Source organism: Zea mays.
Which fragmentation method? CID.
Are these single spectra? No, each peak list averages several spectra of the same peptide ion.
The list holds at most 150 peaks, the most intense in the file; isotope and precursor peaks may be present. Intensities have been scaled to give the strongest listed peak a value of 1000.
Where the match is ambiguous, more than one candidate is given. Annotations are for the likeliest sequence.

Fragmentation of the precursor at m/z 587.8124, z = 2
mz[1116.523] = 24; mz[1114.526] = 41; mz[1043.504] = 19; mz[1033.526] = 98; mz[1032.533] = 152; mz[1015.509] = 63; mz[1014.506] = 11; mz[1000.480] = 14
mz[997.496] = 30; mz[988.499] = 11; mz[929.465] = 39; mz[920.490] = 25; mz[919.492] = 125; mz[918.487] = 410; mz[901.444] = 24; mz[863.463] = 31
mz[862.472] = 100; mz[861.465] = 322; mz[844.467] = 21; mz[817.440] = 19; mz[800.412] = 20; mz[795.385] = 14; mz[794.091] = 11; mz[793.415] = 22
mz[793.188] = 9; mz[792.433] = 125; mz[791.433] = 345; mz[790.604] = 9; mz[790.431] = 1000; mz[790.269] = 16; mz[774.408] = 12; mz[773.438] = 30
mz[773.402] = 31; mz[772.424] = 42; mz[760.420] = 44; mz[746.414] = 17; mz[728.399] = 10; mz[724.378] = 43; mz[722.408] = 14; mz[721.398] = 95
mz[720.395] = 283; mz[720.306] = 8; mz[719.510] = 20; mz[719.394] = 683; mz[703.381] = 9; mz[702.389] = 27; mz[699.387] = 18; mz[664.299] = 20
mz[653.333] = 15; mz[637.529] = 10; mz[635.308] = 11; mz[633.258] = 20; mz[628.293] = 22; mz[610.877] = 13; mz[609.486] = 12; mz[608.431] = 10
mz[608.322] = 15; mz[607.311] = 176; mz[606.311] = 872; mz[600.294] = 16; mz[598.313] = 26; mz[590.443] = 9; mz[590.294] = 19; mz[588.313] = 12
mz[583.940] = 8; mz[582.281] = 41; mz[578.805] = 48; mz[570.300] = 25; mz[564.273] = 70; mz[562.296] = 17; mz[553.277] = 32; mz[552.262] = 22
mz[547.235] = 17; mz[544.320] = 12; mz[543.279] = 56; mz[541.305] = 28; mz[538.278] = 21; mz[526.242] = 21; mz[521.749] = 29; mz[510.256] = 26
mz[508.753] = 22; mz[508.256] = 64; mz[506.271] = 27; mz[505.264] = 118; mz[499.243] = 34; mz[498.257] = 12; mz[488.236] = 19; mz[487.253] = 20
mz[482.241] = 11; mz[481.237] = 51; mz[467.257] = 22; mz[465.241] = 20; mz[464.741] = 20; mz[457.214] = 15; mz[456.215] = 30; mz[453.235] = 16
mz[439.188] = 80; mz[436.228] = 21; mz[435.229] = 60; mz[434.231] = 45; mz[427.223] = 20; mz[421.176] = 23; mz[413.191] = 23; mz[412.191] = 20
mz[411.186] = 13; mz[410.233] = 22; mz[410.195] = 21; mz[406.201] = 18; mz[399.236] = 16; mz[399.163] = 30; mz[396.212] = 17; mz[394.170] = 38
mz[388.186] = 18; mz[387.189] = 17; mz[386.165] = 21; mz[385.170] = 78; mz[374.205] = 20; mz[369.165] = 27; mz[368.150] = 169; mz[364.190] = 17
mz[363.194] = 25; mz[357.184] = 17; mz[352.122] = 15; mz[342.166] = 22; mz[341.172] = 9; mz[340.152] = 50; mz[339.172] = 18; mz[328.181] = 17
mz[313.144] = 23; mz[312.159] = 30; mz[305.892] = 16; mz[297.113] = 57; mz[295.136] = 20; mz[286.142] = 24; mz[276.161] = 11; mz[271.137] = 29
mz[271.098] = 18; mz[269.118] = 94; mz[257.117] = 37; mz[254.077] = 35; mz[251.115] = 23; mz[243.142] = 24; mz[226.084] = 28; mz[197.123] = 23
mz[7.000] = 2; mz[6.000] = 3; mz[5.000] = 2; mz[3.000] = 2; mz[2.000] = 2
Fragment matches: 790.431 y8; 606.311 y6; 719.394 y7; 918.487 y10; 791.433 y8 M+1; 861.465 y9; 720.395 y7 M+1; 607.311 y6 M+1; 368.150 b5-NH3; 1032.533 y11; 792.433 y8 M+2; 919.492 y10 M+1; 505.264 y5; 862.472 y9 M+1; 1033.526 y11 M+1; 721.398 y7 M+2; 439.188 b6-NH3; 508.256 y11-NH3++; 1015.509 y11-NH3; 297.113 b4-NH3; 543.279 y12-H2O++; 578.805 precursor-H2O++; 434.231 y4; 772.424 y8-H2O; 257.117 b3; 773.402 y8-NH3; 863.463 y9 M+2; 456.215 b6; 773.438 y8-H2O M+1; 506.271 y5 M+1; 920.490 y10 M+2; 363.194 y3; 508.753 y11-NH3++ M+1; 552.262 b7-NH3; 487.253 y5-H2O; 488.236 y5-NH3; 457.214 b6 M+1; 608.322 y6 M+2; 722.408 y7 M+3; 795.385 b10-NH3; 1000.480 b12; 774.408 y8-NH3 M+1; 276.161 y2; 1014.506 y11-H2O
Best match: AANGAAITAASTR
Confidence in the match: 99%
PTMs: none | Matched intensity: 72% | Bonds covered: 11 of 12 | Order not fixed by the main ion series: none